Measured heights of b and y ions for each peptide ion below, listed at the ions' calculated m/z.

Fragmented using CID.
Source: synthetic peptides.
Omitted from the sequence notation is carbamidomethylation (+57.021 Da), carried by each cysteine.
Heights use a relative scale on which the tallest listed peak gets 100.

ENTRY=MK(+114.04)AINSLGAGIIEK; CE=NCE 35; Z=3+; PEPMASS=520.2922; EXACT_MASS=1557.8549
Product m/z	Abund (%)	ion
276.155	1	y2
344.205	3	y7++
374.186	1	b2
380.195	7	b6++
389.239	3	y3
400.747	6	y8++
436.737	33	b7++
444.263	3	y9++
465.247	9	b8++
500.766	10	b9++
501.285	6	y10++
502.324	6	y4
529.277	2	b10++
558.307	2	b4
559.345	23	y5
585.819	3	b11++
630.382	10	y6
642.361	2	b12++
672.350	3	b5
687.404	100	y7
706.882	4	b13++
759.382	15	b6
800.488	2	y8
872.466	1	b7
887.520	1	y9

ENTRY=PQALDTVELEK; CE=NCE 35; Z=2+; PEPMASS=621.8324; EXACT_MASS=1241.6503
Product m/z	Abund (%)	ion
226.119	32	b2
276.155	4	y2
297.156	23	b3
359.703	2	y6++
389.239	11	y3
410.240	10	b4
509.277	7	y9++
518.282	10	y4
525.267	21	b5
573.306	6	y10++
718.398	28	y6
725.383	3	b7
833.425	37	y7
854.425	8	b8
946.509	36	y8
967.509	3	b9
1017.546	100	y9
1096.552	5	b10
1145.605	6	y10

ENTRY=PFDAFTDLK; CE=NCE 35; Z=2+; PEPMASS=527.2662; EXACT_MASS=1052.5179
Product m/z	Abund (%)	ion
245.128	16	b2
260.197	40	y2
360.155	18	b3
375.224	3	y3
431.193	10	b4
476.271	9	y4
578.261	6	b5
623.340	17	y5
679.309	2	b6
694.377	20	y6
794.336	66	b7
809.404	100	y7
907.420	3	b8
956.472	28	y8

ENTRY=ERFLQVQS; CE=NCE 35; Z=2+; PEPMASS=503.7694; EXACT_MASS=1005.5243
Product m/z	Abund (%)	ion
234.108	8	y2
286.151	5	b2
333.177	9	y3
337.685	2	b5++
387.219	12	b6++
439.248	3	y7++
451.248	100	b7++
461.235	6	y4
546.303	9	b4
674.362	20	b5
721.388	5	y6
773.430	20	b6
901.489	2	b7

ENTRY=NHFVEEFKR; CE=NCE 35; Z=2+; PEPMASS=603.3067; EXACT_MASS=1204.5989
Product m/z	Abund (%)	ion
175.119	14	y1
252.109	37	b2
290.166	3	y4++
303.214	6	y2
314.148	3	b5++
354.687	3	y5++
399.178	33	b3
404.222	3	y6++
450.282	20	y3
452.203	4	b7++
477.756	4	y7++
498.246	14	b4
516.251	6	b8++
546.285	49	y8++
579.325	19	y4
627.289	6	b5
708.367	34	y5
756.331	9	b6
807.436	73	y6
903.400	7	b7
954.504	100	y7
1031.495	11	b8

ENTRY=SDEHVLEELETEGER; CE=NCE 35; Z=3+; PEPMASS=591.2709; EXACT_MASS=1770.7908
Product m/z	Abund (%)	ion
175.119	5	y1
203.066	2	b2
296.140	11	y5++
304.162	6	y2
332.109	1	b3
360.662	4	y6++
361.183	90	y3
405.685	8	b7++
417.204	13	y7++
469.168	3	b4
470.206	31	b8++
481.725	3	y8++
490.226	37	y4
526.748	100	b9++
546.246	5	y9++
568.236	11	b5
641.794	41	b11++
652.322	1	y11++
681.320	14	b6
706.315	55	b12++
720.316	66	y6
734.826	10	b13++
785.373	2	y13++
799.347	12	b14++
810.363	19	b7
833.400	6	y7
939.405	52	b8
962.443	2	y8
1052.490	19	b9
1181.532	7	b10

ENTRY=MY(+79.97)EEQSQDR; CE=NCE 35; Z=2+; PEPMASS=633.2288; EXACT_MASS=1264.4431
Product m/z	Abund (%)	ion
290.146	16	y2
375.077	71	b2
418.204	19	y3
504.120	50	b3
505.237	100	y4
567.709	5	y8++
761.221	27	b5
762.338	49	y6
848.253	5	b6
891.380	77	y7
976.312	4	b7
1091.339	4	b8
1134.410	15	y8

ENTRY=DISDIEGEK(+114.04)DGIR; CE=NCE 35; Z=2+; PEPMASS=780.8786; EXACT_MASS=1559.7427
Product m/z	Abund (%)	ion
229.118	4	b2
288.203	3	y2
316.150	5	b3
345.224	27	y3
431.177	30	b4
444.730	4	y7++
460.251	21	y4
509.252	3	y8++
544.261	17	b5
565.794	13	y9++
623.307	16	y10++
637.281	2	b11++
666.823	79	y11++
673.304	20	b6
702.389	40	y5
723.365	44	y12++
730.325	5	b7
831.432	16	y6
859.368	10	b8
888.453	100	y7
1017.496	89	y8
1101.506	8	b9
1130.580	17	y9
1216.533	17	b10
1245.607	7	y10
1332.639	10	y11
1386.638	9	b12

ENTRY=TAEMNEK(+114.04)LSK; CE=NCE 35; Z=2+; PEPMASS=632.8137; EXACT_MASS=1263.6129
Product m/z	Abund (%)	ion
234.145	20	y2
302.135	28	b3
347.229	20	y3
416.730	11	y6++
433.175	9	b4
459.703	1	b7++
482.250	10	y7++
516.245	1	b8++
547.218	100	b5
559.761	12	b9++
582.290	22	y9++
589.367	35	y4
676.261	9	b6
718.409	26	y5
832.452	62	y6
918.399	14	b7
963.493	69	y7
1031.483	29	b8
1092.535	45	y8
1118.515	23	b9

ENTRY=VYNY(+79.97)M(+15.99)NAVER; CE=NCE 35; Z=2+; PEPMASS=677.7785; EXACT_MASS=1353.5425
Product m/z	Abund (%)	ion
263.139	9	b2
304.162	25	y2
377.182	5	b3
403.230	26	y3
474.267	11	y4
489.691	2	y7++
546.713	100	y8++
588.310	18	y5
620.212	20	b4
628.244	61	y9++
735.345	20	y6
767.247	6	b5
881.290	4	b6
952.327	10	b7
978.375	25	y7
1051.396	10	b8
1092.418	43	y8
1180.438	6	b9

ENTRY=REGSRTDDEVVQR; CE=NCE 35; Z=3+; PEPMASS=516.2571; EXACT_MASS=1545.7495
Product m/z	Abund (%)	ion
175.119	6	y1
201.627	1	y3++
286.151	4	b2
293.656	5	b5++
303.178	6	y2
343.172	1	b3
344.180	3	b6++
402.246	100	y3
430.204	5	b4
459.207	68	b8++
481.233	5	y8++
501.314	23	y4
523.729	10	b9++
559.283	4	y9++
573.263	18	b10++
622.797	16	b11++
630.357	39	y5
631.310	28	y11++
686.826	22	b12++
687.353	19	b6
695.831	18	y12++
745.384	35	y6
860.411	3	y7
961.458	2	y8

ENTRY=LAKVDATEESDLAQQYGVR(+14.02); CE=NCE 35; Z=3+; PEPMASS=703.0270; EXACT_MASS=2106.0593
Product m/z	Abund (%)	ion
288.203	11	y2
299.682	1	b6++
313.223	4	b3
318.677	3	y5++
345.224	55	y3
382.706	14	y6++
412.292	4	b4
414.727	6	b8++
418.225	12	y7++
474.767	13	y8++
479.248	5	b9++
508.288	94	y4
522.764	5	b10++
527.319	6	b5
532.280	6	y9++
575.796	8	y10++
580.278	31	b11++
598.356	12	b6
636.346	97	y5
636.820	51	b12++
640.318	8	y11++
672.338	36	b13++
736.367	40	b14++
755.363	6	y13++
764.405	100	y6
790.881	2	y14++
800.397	75	b15++
828.446	10	b8
835.442	78	y7
848.395	3	y15++
881.928	65	b16++
897.929	2	y16++
910.439	26	b17++
948.526	11	y8
957.489	8	b9
959.973	80	b18++
961.976	6	y17++
1044.521	4	b10
1063.553	5	y9
1150.585	3	y10
1159.548	17	b11
1272.632	12	b12
1343.669	15	b13
1471.728	4	b14

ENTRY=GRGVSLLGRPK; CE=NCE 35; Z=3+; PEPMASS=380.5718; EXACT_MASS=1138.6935
Product m/z	Abund (%)	ion
214.130	2	b2
229.130	3	b5++
244.166	2	y2
285.690	41	y5++
342.232	13	y6++
370.220	3	b4
400.267	1	y3
448.775	5	b9++
457.252	100	b5
463.793	1	y9++
497.301	2	b10++
570.336	89	b6
683.456	2	y6